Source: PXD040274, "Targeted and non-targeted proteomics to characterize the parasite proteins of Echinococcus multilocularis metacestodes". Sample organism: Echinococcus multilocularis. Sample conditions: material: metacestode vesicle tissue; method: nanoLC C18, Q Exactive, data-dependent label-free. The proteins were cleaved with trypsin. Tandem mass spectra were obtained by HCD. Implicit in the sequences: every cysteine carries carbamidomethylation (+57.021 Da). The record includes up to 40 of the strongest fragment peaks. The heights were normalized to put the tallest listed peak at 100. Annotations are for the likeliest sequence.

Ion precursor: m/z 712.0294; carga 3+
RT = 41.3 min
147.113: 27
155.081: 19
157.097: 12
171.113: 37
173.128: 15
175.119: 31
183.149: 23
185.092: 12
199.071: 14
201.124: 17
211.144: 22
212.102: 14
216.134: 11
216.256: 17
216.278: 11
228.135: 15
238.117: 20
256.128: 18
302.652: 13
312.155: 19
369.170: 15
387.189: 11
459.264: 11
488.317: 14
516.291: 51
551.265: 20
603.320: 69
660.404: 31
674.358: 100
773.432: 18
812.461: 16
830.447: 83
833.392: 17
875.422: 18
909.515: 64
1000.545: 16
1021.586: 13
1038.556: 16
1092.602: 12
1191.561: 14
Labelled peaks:
y7: 674.358
y9: 830.447
y6: 603.320
y5: 516.291
b2: 171.113
y1: 175.119
y8: 773.432
b8: 875.422
y11: 1000.545
int(VQ): 228.135
b4-H2O: 369.170
b11: 1191.561
int(GV): 157.097
y4: 459.264
b4: 387.189
Call: VAESVQNFMQGLGVASGAVNR
Certainty: high, 99%
Next best: none in contention
PTMs: none; Elemental formula: C90H148N28O30S; Error: +1.3 ppm; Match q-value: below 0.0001; Protein match: Ndr (EmuJ_001065500, A0A068YLB9); Species: Echinococcus multilocularis; Precursor neutral mass: 2133.066 Da; Order not shown by the fragments: V1-A2, E3-S4, V5-F8, M9-Q10, A18-N20